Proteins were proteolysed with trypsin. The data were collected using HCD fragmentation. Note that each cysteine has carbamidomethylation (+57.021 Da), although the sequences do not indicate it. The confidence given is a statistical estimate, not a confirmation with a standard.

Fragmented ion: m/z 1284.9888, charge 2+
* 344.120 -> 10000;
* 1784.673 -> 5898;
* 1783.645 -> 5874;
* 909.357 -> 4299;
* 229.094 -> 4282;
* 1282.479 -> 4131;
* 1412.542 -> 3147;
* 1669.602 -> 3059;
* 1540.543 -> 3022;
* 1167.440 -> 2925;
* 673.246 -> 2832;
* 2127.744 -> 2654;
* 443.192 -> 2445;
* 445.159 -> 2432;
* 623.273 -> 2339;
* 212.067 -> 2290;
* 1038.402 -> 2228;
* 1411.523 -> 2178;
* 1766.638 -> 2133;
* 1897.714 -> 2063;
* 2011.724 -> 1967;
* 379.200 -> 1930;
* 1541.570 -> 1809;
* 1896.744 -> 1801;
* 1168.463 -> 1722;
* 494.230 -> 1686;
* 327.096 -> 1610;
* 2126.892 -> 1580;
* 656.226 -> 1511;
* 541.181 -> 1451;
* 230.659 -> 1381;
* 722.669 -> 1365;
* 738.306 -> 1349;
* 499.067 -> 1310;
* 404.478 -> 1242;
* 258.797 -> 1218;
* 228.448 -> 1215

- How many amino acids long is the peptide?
  22 residues.

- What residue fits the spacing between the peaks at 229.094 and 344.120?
  The gap is 115.026, which matches aspartate (D), residue mass 115.027.

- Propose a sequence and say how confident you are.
  * NNDVDDINEEEDEEGNDEDTMK (99%)

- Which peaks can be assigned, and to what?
  212.067 → b2-NH3
229.094 → b2
327.096 → b3-NH3
344.120 → b3
379.200 → y3
443.192 → b4
445.159 → internal-DVDD
494.230 → y4
541.181 → b5-NH3
623.273 → y5
656.226 → b6-NH3
673.246 → b6
738.306 → y6
909.357 → y8
1038.402 → y9
1167.440 → y10
1282.479 → y11
1411.523 → y12
1540.543 → y13
1669.602 → y14
1766.638 → y15-NH3
1783.645 → y15
1896.744 → y16
2011.724 → y17

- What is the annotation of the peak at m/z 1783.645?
  For m/z 1783.645, the assignment is y15: the last 15 residues (NEEEDEEGNDEDTMK), charge 1+.

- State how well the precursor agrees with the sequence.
  The m/z calculates to 1284.9856, so the error is +2.5 ppm.